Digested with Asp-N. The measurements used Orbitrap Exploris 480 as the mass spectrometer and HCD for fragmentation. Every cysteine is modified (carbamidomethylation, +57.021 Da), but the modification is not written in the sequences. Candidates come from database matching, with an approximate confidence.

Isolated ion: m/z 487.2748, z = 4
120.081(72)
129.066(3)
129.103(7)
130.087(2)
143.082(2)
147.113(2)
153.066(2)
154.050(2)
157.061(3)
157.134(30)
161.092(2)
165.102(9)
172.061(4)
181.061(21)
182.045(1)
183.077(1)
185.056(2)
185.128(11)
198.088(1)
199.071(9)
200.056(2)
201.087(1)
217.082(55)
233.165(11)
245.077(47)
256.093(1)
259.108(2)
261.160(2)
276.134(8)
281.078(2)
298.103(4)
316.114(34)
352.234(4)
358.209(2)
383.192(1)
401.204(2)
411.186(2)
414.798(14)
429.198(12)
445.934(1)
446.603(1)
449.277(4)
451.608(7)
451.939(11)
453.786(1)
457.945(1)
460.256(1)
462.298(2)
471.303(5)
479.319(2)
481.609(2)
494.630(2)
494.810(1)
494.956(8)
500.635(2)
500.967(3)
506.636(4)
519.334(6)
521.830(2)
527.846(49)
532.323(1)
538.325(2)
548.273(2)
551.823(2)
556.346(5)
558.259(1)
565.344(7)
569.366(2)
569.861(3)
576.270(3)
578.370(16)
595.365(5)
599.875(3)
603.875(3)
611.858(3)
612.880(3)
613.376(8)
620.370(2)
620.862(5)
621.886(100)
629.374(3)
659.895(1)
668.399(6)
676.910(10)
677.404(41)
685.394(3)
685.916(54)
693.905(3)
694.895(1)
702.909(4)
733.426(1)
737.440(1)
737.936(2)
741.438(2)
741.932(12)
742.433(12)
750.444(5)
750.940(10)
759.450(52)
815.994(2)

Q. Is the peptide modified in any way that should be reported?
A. Negative.

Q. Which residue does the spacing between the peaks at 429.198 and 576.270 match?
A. The two peaks differ by 147.072; this matches phenylalanine (F), residue mass 147.068.

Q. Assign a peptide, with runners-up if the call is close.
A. {"DEALFQSTPEKRRKKI": "very strong, 99%"}

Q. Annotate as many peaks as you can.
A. [(120.081, "immonium F"), (157.134, "int. AL-28"), (183.077, "int. EA-18"), (185.128, "int. AL"), (201.087, "int. EA"), (217.082, "a2"), (233.165, "int. LF-28"), (245.077, "b2"), (261.160, "int. LF"), (276.134, "int. FQ"), (298.103, "b3-18"), (316.114, "b3"), (352.234, "y8^3"), (401.204, "a4"), (411.186, "b4-18"), (414.798, "y6^2"), (429.198, "b4"), (460.256, "int. ALFQ"), (479.319, "y7^2"), (506.636, "y12^3"), (519.334, "y8-17^2"), (527.846, "y8^2"), (548.273, "a5"), (558.259, "b5-18"), (569.366, "y9-18^2"), (569.861, "y9-17^2"), (576.270, "b5"), (578.370, "y9^2"), (612.880, "y10-18^2"), (613.376, "y10-17^2"), (621.886, "y10^2"), (676.910, "y11-18^2"), (677.404, "y11-17^2"), (685.916, "y11^2"), (750.444, "y12-18^2"), (750.940, "y12-17^2"), (759.450, "y12^2"), (815.994, "y13^2")]

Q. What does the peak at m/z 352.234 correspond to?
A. The ion y8^3 accounts for m/z 352.234: the last 8 residues (PEKRRKKI), charge 3+.